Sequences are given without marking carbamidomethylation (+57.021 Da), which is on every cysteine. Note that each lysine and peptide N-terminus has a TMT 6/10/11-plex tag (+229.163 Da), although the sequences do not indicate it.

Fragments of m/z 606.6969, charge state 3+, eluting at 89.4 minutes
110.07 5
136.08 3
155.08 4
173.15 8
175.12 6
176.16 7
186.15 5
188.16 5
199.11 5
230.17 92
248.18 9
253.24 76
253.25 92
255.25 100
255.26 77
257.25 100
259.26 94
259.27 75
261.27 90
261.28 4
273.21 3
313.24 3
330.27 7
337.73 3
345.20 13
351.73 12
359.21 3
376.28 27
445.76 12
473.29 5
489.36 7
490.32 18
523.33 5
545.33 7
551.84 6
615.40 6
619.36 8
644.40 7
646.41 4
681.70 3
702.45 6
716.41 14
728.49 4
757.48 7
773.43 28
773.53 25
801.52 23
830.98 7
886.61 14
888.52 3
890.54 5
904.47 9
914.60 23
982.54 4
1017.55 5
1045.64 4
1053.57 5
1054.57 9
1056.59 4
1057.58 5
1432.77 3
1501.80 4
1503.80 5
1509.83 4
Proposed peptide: DKVLMGPENK 99%
Precursor mass error: -0.0 ppm; Backbone bonds with an ion: 9 of 9; Protein match: ATP-dependent metalloprotease (MGAL_10B086135, A0A8B6BGL9); Position in protein: 527-536; Taxon: Mytilus galloprovincialis; Order not shown by the fragments: none
Fragment matches: 230.17 intact tag | 345.20 b1 | 351.73 b2²⁺ | 376.28 y1 | 473.29 y2-NH3 | 490.32 y2 | 523.33 b5²⁺ | 551.84 b6²⁺ | 619.36 y3 | 702.45 b2 | 716.41 y4 | 773.43 y5 | 773.53 a3 | 801.52 b3 | 886.61 a4 | 904.47 y6 | 914.60 b4 | 1017.55 y7 | 1045.64 b5

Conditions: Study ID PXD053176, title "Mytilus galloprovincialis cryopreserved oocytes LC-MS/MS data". The origin of the sample is Mytilus galloprovincialis. Conditions of this sample: material: oocytes; multiplexed conditions: seawater control, DMSO 1.5 M, ethylene glycol 1.5 M, each cryoprotectant with flash freezing or monitored slow freezing; fraction: 5. Protein cleavage by trypsin. Recorded on LTQ Orbitrap Elite.